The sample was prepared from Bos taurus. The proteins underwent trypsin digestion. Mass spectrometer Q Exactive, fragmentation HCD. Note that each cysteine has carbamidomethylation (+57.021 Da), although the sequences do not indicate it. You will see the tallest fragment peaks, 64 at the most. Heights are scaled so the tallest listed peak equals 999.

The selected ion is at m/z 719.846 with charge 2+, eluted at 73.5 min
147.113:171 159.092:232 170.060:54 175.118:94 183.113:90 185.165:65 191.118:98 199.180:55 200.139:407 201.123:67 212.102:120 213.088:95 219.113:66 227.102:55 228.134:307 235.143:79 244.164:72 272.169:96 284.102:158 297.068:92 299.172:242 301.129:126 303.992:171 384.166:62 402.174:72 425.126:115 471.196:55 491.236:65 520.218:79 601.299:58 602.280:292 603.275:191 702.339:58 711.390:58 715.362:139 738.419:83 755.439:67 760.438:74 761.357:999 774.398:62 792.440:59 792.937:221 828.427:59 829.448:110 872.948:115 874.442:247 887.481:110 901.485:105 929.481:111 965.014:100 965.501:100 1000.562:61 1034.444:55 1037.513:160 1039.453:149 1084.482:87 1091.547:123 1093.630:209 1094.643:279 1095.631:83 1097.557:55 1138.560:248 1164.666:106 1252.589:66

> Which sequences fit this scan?
WNTYIPLQ[Deamidated]CSR
Match confidence: fairly high

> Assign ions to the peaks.
y1 at 175.12 | y6 at 761.36 | y7 at 874.44 | y8 at 1037.51 | y9 at 1138.56 | y10 at 1252.59 | b2 at 301.13 | b3 at 402.17 | b2-NH3 at 284.10 | b3-H2O at 384.17 | imm. W at 159.09

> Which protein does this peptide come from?
Starch-binding domain-containing protein 1 (STBD1, E1BAJ4), residues 269 to 279.